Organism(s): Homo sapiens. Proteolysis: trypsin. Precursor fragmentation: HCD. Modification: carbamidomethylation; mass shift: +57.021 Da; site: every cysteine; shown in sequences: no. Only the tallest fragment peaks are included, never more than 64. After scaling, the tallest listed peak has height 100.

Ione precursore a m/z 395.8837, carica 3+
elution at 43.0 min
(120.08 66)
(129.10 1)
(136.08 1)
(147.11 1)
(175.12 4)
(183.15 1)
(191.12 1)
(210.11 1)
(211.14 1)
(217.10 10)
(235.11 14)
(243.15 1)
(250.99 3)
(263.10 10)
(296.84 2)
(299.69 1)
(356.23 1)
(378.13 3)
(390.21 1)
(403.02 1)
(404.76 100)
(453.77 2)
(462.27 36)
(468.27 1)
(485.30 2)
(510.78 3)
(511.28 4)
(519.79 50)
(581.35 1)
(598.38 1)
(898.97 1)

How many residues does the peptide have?
10 residues long.

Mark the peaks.
immonium F	120.08
y1	175.12
int. PL-CO	183.15
int. PL	211.14
a2	235.11
y4^2	243.15
b2	263.10
y5^2	299.69
y6^2	356.23
b3	378.13
p-NH3^3	390.21
y7^2	404.76
y8^2	462.27
y4-NH3	468.27
y4	485.30
y9-H2O^2	510.78
y9^2	519.79
y5-NH3	581.35
y5	598.38

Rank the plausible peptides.
FDDPLLGPRR (confident, 99%)

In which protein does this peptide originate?
Leucine--tRNA ligase, cytoplasmic (LARS1, Q9P2J5), residues 1118 to 1127.

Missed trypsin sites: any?
The sequence shows 1: after R9.